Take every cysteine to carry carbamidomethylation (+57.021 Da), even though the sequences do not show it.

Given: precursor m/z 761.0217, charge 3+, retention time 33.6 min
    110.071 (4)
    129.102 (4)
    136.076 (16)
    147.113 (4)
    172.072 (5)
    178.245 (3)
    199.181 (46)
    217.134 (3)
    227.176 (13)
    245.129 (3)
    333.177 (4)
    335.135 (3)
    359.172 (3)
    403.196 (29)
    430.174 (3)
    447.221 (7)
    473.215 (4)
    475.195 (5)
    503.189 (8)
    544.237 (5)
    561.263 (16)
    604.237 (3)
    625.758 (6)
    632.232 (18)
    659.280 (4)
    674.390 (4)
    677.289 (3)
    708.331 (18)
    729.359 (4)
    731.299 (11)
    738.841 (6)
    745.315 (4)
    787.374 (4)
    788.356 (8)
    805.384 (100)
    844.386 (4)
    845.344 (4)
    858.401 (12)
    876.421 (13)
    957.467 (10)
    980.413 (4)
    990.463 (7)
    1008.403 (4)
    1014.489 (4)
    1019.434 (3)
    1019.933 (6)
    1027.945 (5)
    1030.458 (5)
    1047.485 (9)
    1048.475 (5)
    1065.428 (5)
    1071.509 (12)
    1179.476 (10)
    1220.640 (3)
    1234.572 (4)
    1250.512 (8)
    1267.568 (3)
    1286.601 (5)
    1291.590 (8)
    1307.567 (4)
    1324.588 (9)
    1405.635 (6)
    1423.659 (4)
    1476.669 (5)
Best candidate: LISDYHEVGGYGNAPFNNGEK
P(correct): 99%
Mods: none
Chemical formula: C101H145N27O34
Theoretical neutral mass: 2280.0447 Da
Precursor error: -0.6 ppm
Share of listed intensity explained: 81%
Taxon: Prevotella intermedia
Order not shown by the fragments: S3-H6, G19-E20
Labelled peaks:
- y1, 147.113
- y3, 333.177
- y4, 447.221
- y5, 561.263
- y6, 708.331
- y7, 805.384
- y7^2, 403.196
- y8, 876.421
- y9, 990.463
- y10, 1047.485
- y12, 1267.568
- y13, 1324.588
- y14, 1423.659
- y19^2, 1027.945
- b2, 227.176
- b6, 729.359
- b7, 858.401
- b8, 957.467
- b9, 1014.489
- b10, 1071.509
- b11, 1234.572
- b12, 1291.590
- b13, 1405.635
- b14, 1476.669
- b14^2, 738.841
- b15^2, 787.374
- y1-H2O, 129.102
- y5-NH3, 544.237
- y7-NH3, 788.356
- y10-NH3, 1030.458
- y13-NH3, 1307.567
- y19-NH3^2, 1019.434
- a2, 199.181
- int GN, 172.072
- int PF-CO, 217.134
- int PF, 245.129
- int YGN, 335.135
- int PFN, 359.172
- int YHE, 430.174
- int PFNN, 473.215
- int SDYH, 503.189
- int PFNNGE, 659.280
- immonium H, 110.071
- immonium Y, 136.076
- y19-NH3^2 iso1, 1019.933

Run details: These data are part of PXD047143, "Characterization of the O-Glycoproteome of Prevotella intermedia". Species sampled: Prevotella intermedia ATCC 25611 = DSM 20706. Experimental condition: strain: ATCC 25611. Proteins were cut into peptides with trypsin. The mass spectrometer used for acquisition was Orbitrap Fusion Lumos.